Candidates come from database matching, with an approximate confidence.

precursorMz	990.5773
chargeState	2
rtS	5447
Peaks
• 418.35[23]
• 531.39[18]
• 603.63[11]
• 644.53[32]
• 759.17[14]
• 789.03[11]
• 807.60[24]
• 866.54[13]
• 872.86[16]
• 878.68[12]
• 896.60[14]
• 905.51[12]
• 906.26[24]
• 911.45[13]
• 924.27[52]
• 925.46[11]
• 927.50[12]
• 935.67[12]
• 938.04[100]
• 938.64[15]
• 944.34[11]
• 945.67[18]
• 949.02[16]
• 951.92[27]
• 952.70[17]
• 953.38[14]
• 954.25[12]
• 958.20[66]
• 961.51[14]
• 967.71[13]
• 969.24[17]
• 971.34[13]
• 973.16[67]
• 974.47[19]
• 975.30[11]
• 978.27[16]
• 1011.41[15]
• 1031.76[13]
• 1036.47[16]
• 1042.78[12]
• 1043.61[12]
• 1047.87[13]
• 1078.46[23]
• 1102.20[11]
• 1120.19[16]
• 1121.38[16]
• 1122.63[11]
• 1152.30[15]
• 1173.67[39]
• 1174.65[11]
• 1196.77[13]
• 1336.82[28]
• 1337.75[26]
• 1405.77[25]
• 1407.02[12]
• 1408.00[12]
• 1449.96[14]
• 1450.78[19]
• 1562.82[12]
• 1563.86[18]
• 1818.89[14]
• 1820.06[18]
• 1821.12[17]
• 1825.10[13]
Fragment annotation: {"1173.67": "y12", "1336.82": "y13", "1449.96": "y14", "1562.82": "y15", "418.35": "b1", "531.39": "b2", "644.53": "b3", "807.60": "b4", "878.68": "b5", "927.50": "y9-NH3", "1174.65": "y12 iso1", "1337.75": "y13 iso1"}
Call: (+304.21)-LLIYAASTLQSGVPSR (fairly high)
Mods: a TMTpro tag on the N-terminus
Calculated monoisotopic mass: 1979.1376 Da
Precursor mass error: +1.2 ppm
Explained intensity: 20%
Bond coverage: 5 of 15
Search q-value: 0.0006
Observed mass: 1979.140 Da
Order taken from the database: A6-R16

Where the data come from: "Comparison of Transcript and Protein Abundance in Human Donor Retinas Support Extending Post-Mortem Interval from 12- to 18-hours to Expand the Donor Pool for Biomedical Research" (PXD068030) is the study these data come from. The specimen is from Homo sapiens. Sample details: material: retina (macular punch inferior to fovea); mixed in multiplex: post-mortem interval 12 h and 18 h, 7 donors; fraction: high pH fraction 50% acetonitrile. The protein sample was treated with trypsin for digestion. Fragmentation by CID; spectra measured on Orbitrap Eclipse. Fragment masses are of low resolution, good to about 0.5 m/z.